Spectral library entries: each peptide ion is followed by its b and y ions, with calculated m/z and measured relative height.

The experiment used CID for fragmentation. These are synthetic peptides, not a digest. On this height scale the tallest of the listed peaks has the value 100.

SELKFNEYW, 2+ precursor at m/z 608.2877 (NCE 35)
205.097:32 <y1>
217.082:10 <b2>
330.166:7 <b3>
368.160:28 <y2>
424.711:1 <b7^2>
458.261:5 <b4>
497.203:7 <y3>
500.250:2 <y7^2>
506.243:13 <b8^2>
564.772:1 <y8^2>
719.372:6 <b6>
758.314:9 <y5>
848.415:35 <b7>
886.409:9 <y6>
999.493:18 <y7>
1011.478:100 <b8>

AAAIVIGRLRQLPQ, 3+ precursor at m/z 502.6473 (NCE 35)
214.119:6 <b3>
244.129:14 <y2>
327.203:7 <b4>
376.742:2 <b8^2>
426.271:6 <b5>
455.783:4 <y7^2>
484.293:21 <y8^2>
539.355:3 <b6>
540.835:25 <y9^2>
575.364:1 <b11^2>
590.370:44 <y10^2>
631.906:84 <b12^2>
646.912:32 <y11^2>
680.433:4 <b13^2>
682.430:100 <y12^2>
717.949:6 <y13^2>

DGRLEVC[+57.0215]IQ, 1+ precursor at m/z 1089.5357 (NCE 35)
329.157:1 <b3>
571.283:6 <b5>
670.352:3 <b6>
830.383:8 <b7>
917.487:2 <y7>
943.467:16 <b8>
974.509:100 <y8>

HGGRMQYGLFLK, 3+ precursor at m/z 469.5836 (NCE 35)
147.113:12 <y1>
195.088:3 <b2>
260.197:6 <y2>
260.678:1 <y4^2>
334.158:2 <b6^2>
407.265:5 <y3>
408.210:1 <b4>
415.690:5 <b7^2>
434.750:5 <y7^2>
444.201:7 <b8^2>
500.743:60 <b9^2>
520.349:1 <y4>
539.251:1 <b5>
574.277:100 <b10^2>
577.371:4 <y5>
606.832:12 <y10^2>
630.819:62 <b11^2>
635.342:57 <y11^2>
740.434:3 <y6>
1000.478:4 <b9>
1147.547:4 <b10>

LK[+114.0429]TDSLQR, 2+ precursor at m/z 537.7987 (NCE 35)
175.119:4 <y1>
303.178:5 <y2>
356.229:27 <b2>
416.262:5 <y3>
457.277:7 <b3>
481.257:43 <y7^2>
503.294:15 <y4>
572.304:6 <b4>
618.321:12 <y5>
659.336:2 <b5>
719.368:100 <y6>
772.420:4 <b6>
900.479:5 <b7>

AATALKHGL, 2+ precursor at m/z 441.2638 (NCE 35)
143.081:7 <b2>
189.123:8 <y2>
244.129:11 <b3>
284.184:2 <y5^2>
315.166:5 <b4>
319.703:5 <y6^2>
326.182:18 <y3>
347.206:8 <b7^2>
370.227:100 <y7^2>
375.716:21 <b8^2>
405.745:26 <y8^2>
428.250:8 <b5>
454.277:18 <y4>
556.345:2 <b6>
567.361:37 <y5>
638.398:29 <y6>
693.404:3 <b7>
739.446:26 <y7>
750.426:2 <b8>